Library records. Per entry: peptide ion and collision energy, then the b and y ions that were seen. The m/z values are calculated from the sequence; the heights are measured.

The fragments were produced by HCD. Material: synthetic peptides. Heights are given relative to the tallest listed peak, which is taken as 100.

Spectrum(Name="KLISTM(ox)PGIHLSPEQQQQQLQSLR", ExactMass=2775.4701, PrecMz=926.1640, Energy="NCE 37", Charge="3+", MZ=np.array([175.119, 242.186, 288.203, 355.270, 375.235, 442.302, 503.294, 547.805, 616.378, 647.863, 690.385, 741.887, 744.436, 785.403, 844.460, 872.495, 910.474, 957.544, 1000.553, 1044.053, 1094.603, 1128.612, 1256.671, 1385.713, 1482.766, 1569.798, 1682.882, 1819.941]), rel_int=np.array([45, 27, 16, 31, 40, 7, 38, 27, 45, 4, 18, 11, 47, 4, 9, 51, 18, 27, 51, 25, 5, 40, 35, 11, 100, 78, 27, 11]), ann=["y1", "b2", "y2", "b3", "y3", "b4", "y4", "b10(2+)", "y5", "b12(2+)", "b6", "y12(2+)", "y6", "y13(2+)", "b8", "y7", "y15(2+)", "b9", "y8", "y18(2+)", "b10", "y9", "y10", "y11", "y12", "y13", "y14", "y15"])

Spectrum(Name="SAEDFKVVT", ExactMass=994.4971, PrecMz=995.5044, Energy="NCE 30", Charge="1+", MZ=np.array([159.076, 288.119, 403.146, 446.297, 550.214, 593.366, 678.309, 777.378, 876.446]), rel_int=np.array([10, 10, 46, 17, 44, 6, 19, 100, 42]), ann=["b2", "b3", "b4", "y4", "b5", "y5", "b6", "b7", "b8"])

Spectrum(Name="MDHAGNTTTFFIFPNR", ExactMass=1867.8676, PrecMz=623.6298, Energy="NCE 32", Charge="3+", MZ=np.array([175.119, 267.145, 289.162, 384.134, 386.215, 455.171, 512.192, 533.283, 626.235, 646.367, 727.283, 793.436, 929.378, 940.504, 1041.552, 1076.447, 1223.515]), rel_int=np.array([26, 14, 8, 9, 75, 13, 11, 100, 11, 88, 10, 82, 17, 36, 12, 15, 18]), ann=["y1", "y4(2+)", "y2", "b3", "y3", "b4", "b5", "y4", "b6", "y5", "b7", "y6", "b9", "y7", "y8", "b10", "b11"])

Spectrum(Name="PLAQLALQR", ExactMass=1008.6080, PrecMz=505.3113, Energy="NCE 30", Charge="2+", MZ=np.array([175.119, 211.144, 282.181, 303.178, 364.724, 410.240, 416.262, 456.785, 487.299, 523.324, 594.361, 600.383, 728.441, 799.478, 912.562]), rel_int=np.array([7, 51, 22, 5, 1, 14, 10, 1, 30, 6, 3, 30, 30, 100, 25]), ann=["y1", "b2", "b3", "y2", "y6(2+)", "b4", "y3", "y8(2+)", "y4", "b5", "b6", "y5", "y6", "y7", "y8"])

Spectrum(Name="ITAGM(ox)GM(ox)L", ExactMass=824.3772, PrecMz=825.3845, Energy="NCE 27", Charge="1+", MZ=np.array([215.139, 279.137, 336.159, 343.198, 483.194, 490.233, 540.216, 547.254, 611.253, 694.290, 712.300]), rel_int=np.array([4, 14, 33, 10, 23, 37, 69, 73, 100, 41, 33]), ann=["b2", "y2", "y3", "b4", "y4", "b5", "y5", "b6", "y6", "b7", "y7"])

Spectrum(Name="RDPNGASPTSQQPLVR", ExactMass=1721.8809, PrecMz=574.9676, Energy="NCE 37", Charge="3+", MZ=np.array([175.119, 242.119, 242.666, 270.630, 272.135, 274.187, 306.148, 349.664, 369.188, 387.271, 398.191, 483.231, 484.324, 513.291, 540.253, 611.290, 612.383, 620.289, 698.322, 740.441, 827.473, 896.422, 928.521, 983.454, 1025.574, 1111.513, 1239.571]), rel_int=np.array([31, 8, 8, 8, 26, 8, 3, 4, 5, 7, 2, 11, 100, 13, 48, 49, 33, 2, 80, 25, 52, 7, 28, 3, 29, 4, 1]), ann=["y1", "b4(2+)", "y4(2+)", "b5(2+)", "b2", "y2", "b6(2+)", "b7(2+)", "b3", "y3", "b8(2+)", "b4", "y4", "y9(2+)", "b5", "b6", "y5", "b12(2+)", "b7", "y6", "y7", "b9", "y8", "b10", "y9", "b11", "b12"])

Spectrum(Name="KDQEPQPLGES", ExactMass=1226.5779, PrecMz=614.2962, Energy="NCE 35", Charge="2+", MZ=np.array([106.050, 235.092, 244.129, 292.114, 299.645, 363.674, 372.188, 405.198, 412.201, 468.743, 497.254, 501.230, 502.251, 598.283, 630.309, 726.342, 727.362, 823.394, 936.479, 993.500, 1122.543]), rel_int=np.array([17, 6, 11, 9, 4, 24, 11, 7, 15, 1, 3, 40, 69, 8, 2, 100, 28, 2, 16, 9, 2]), ann=["y1", "y2", "b2", "y3", "b5(2+)", "b6(2+)", "b3", "y4", "b7(2+)", "b8(2+)", "b9(2+)", "b4", "y5", "b5", "y6", "b6", "y7", "b7", "b8", "b9", "b10"])

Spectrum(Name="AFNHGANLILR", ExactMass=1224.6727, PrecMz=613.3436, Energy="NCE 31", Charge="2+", MZ=np.array([175.119, 219.113, 288.203, 333.156, 401.287, 447.269, 470.215, 504.291, 577.825, 628.414, 699.451, 756.473, 825.400, 893.532, 938.484, 1007.574, 1051.568]), rel_int=np.array([17, 12, 8, 2, 2, 69, 8, 37, 13, 9, 14, 100, 6, 36, 3, 15, 2]), ann=["y1", "b2", "y2", "b3", "y3", "y8(2+)", "b4", "y9(2+)", "y10(2+)", "y5", "y6", "y7", "b8", "y8", "b9", "y9", "b10"])

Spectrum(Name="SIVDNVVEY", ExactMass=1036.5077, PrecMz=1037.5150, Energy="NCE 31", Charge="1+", MZ=np.array([182.081, 201.123, 300.192, 410.192, 415.219, 529.262, 628.330, 727.398, 856.441]), rel_int=np.array([10, 49, 24, 14, 26, 43, 100, 6, 6]), ann=["y1", "b2", "b3", "y3", "b4", "b5", "b6", "b7", "b8"])

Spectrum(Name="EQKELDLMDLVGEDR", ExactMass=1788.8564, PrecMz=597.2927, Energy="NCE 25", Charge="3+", MZ=np.array([175.119, 258.108, 288.143, 290.146, 344.685, 419.188, 428.724, 467.719, 476.210, 494.244, 551.758, 575.278, 608.300, 628.330, 688.362, 743.357, 766.885, 803.389, 856.441, 934.430, 987.482, 1102.509, 1215.593]), rel_int=np.array([4, 2, 5, 7, 2, 6, 3, 2, 100, 2, 19, 60, 6, 2, 14, 5, 2, 27, 6, 4, 1, 11, 3]), ann=["y1", "b2", "y5(2+)", "y2", "y6(2+)", "y3", "b7(2+)", "y8(2+)", "y4", "b8(2+)", "b9(2+)", "y5", "b10(2+)", "b5", "y6", "b6", "y13(2+)", "y7", "b7", "y8", "b8", "b9", "b10"])

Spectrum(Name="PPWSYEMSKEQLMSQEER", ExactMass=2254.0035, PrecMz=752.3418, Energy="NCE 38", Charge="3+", MZ=np.array([175.119, 195.113, 304.162, 381.192, 433.204, 468.224, 561.263, 631.287, 639.311, 648.295, 682.303, 682.827, 760.330, 779.335, 891.371, 892.419, 894.401, 937.917, 978.403, 1020.478, 1106.498, 1149.521, 1364.647]), rel_int=np.array([58, 24, 39, 14, 6, 18, 17, 15, 5, 83, 4, 5, 43, 100, 18, 72, 5, 5, 19, 40, 5, 40, 17]), ann=["y1", "b2", "y2", "b3", "y3", "b4", "y4", "b5", "y10(2+)", "y5", "b11(2+)", "y11(2+)", "b6", "y6", "b7", "y7", "y14(2+)", "y15(2+)", "b8", "y8", "b9", "y9", "y11"])

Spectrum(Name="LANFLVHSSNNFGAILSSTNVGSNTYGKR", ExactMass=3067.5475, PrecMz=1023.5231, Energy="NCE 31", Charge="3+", MZ=np.array([175.119, 446.240, 548.281, 559.324, 672.838, 685.837, 701.349, 736.868, 738.389, 793.410, 795.451, 882.443, 936.484, 981.511, 1094.063, 1095.554, 1137.559, 1196.602, 1197.601, 1206.089, 1255.623, 1283.634, 1370.666, 1472.728, 1483.750, 1585.812]), rel_int=np.array([38, 19, 12, 12, 19, 19, 31, 50, 12, 19, 25, 81, 12, 25, 12, 38, 19, 31, 31, 25, 19, 56, 100, 50, 38, 12]), ann=["y1", "b4", "y10(2+)", "b5", "b12(2+)", "y13(2+)", "b13(2+)", "b14(2+)", "y6", "b15(2+)", "b7", "y8", "y18(2+)", "y9", "b21(2+)", "y10", "y22(2+)", "y11", "b11", "y23(2+)", "y24(2+)", "y12", "y13", "b14", "y14", "b15"])

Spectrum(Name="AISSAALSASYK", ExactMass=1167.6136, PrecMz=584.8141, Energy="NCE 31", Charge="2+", MZ=np.array([147.113, 185.128, 272.160, 310.176, 359.193, 397.208, 430.230, 468.245, 501.267, 555.277, 668.361, 739.398, 810.436, 897.468, 984.500]), rel_int=np.array([57, 60, 13, 9, 4, 16, 9, 15, 7, 35, 29, 42, 24, 24, 100]), ann=["y1", "b2", "b3", "y2", "b4", "y3", "b5", "y4", "b6", "y5", "y6", "y7", "y8", "y9", "y10"])

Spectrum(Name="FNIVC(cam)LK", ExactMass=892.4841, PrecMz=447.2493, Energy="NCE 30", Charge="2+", MZ=np.array([147.113, 260.197, 262.119, 375.203, 420.228, 519.296, 632.380, 746.423]), rel_int=np.array([25, 27, 90, 7, 95, 100, 94, 59]), ann=["y1", "y2", "b2", "b3", "y3", "y4", "y5", "y6"])